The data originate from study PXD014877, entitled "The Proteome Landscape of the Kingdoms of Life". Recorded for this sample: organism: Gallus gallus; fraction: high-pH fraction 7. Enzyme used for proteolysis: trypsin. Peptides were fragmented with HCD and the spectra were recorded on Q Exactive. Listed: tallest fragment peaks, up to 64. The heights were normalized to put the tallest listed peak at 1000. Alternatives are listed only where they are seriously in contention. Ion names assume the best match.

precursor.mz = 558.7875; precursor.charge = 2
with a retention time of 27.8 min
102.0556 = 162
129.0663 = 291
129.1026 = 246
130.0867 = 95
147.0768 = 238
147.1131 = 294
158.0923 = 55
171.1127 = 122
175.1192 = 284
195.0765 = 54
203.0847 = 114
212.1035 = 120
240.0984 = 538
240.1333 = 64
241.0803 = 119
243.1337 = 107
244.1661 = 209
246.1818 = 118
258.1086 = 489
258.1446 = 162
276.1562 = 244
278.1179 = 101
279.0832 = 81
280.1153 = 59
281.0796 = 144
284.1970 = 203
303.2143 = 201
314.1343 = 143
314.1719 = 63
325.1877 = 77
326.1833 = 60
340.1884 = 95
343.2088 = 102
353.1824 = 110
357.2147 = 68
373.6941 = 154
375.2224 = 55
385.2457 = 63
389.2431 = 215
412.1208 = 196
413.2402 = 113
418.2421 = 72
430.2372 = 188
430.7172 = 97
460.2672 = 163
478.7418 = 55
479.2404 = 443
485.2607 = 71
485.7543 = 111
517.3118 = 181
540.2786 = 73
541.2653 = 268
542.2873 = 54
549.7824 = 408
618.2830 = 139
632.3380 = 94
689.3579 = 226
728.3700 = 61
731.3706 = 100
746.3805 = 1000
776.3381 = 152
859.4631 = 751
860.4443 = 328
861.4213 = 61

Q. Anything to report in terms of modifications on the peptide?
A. None to report.

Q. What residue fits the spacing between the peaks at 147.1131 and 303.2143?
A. Gap 156.1012: arginine (R), residue mass 156.1011.

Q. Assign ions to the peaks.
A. a1 (102.0556), y1-H2O (129.1026), y1-NH3 (130.0867), y1 (147.1131), internal LG (171.1127), b2-H2O (240.0984), b2-NH3 (241.0803), b2 (258.1086), y2 (303.2143), b3-H2O (353.1824), y7 2+ (373.6941), y3 (418.2421), y8 2+ (430.2372), y9-H2O 2+ (485.2607), y9-NH3 2+ (485.7543), y4 (517.3118), p-H2O 2+ (549.7824), y5 (632.3380), y6 (689.3579), y7-H2O (728.3700), y7 (746.3805), y8 (859.4631)

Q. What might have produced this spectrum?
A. EQLGGDVDRK, probability 99%

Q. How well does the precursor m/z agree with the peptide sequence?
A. Computed m/z 558.7858, giving +3.0 ppm error.